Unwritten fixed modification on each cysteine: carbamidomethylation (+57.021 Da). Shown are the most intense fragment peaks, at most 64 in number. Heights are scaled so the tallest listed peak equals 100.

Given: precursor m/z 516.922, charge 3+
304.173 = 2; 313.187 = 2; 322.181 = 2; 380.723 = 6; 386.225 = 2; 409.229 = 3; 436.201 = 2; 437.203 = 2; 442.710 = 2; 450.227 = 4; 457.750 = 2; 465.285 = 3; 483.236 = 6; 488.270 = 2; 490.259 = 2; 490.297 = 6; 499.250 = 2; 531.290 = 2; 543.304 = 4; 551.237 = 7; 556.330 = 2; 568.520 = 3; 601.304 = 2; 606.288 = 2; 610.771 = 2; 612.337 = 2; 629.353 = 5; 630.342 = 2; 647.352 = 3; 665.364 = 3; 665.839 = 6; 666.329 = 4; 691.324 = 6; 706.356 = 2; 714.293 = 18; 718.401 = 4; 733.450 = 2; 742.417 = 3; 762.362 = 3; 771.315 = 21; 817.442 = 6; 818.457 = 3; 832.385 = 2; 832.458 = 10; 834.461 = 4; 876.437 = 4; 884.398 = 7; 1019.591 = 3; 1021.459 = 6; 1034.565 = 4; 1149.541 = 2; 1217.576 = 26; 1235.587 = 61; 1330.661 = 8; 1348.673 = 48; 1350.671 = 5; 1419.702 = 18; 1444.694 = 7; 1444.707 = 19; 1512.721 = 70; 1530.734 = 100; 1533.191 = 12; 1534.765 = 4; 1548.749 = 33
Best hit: EAIK[+86.0368]HIGYDDSSK
Confidence: 0.80
Competing matches: something else (0.20)
Neutral mass: 1547.744 Da
Explained peaks:
436.201 y4
551.237 y5
714.293 y6
771.315 y7
884.398 y8
1021.459 y9
1235.587 y10
1348.673 y11
450.227 y11^3+
1419.702 y12
665.364 b5
1217.576 y10-H2O
1330.661 y11-H2O
665.839 y11-H2O^2+
666.329 y11-NH3^2+
647.352 b5-H2O
380.723 b6-H2O^2+
409.229 b7-H2O^2+
606.288 b10-NH3^2+
1548.749 prec
465.285 IK[+86.0368]H internal

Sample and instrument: The material is from Mus musculus. The protease here was trypsin. Instrument: timsTOF Pro. These are deconvoluted peaks, so an ion of higher charge, the precursor included, can appear at its 1+ m/z.